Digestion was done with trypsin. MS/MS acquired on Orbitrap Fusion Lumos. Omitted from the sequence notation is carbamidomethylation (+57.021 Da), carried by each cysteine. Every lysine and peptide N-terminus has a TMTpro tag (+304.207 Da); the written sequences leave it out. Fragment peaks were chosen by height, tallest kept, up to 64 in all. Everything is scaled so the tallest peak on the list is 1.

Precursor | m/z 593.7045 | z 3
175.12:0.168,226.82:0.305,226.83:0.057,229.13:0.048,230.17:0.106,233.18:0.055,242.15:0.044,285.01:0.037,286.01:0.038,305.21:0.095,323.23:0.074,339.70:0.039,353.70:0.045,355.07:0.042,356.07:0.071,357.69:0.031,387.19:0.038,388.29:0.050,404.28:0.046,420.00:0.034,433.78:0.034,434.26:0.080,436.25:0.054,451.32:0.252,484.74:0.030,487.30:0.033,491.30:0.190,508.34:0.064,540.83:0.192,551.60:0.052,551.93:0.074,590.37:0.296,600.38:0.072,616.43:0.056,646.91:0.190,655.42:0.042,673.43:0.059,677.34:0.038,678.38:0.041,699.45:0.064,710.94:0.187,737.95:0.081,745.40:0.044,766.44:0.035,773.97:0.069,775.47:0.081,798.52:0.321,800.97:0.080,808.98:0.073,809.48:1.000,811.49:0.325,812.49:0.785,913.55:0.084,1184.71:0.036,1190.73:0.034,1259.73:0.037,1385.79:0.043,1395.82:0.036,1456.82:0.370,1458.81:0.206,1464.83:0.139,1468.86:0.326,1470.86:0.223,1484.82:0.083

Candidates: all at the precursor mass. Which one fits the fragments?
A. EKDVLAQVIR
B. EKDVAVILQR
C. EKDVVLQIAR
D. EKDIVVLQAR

Choice C, EKDVVLQIAR.

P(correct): 0.99
Ion assignments: 175.12 (y(1)), 229.13 (y(2)-NH3), 305.21 (whole tag), 433.78 (b(2)²⁺), 434.26 (b(1)), 487.30 (y(4)), 491.30 (b(3)²⁺), 540.83 (b(4)²⁺), 590.37 (b(5)²⁺), 600.38 (y(5)), 646.91 (b(6)²⁺), 673.43 (y(9)²⁺), 699.45 (y(6)), 710.94 (b(7)²⁺), 798.52 (y(7)), 913.55 (y(8))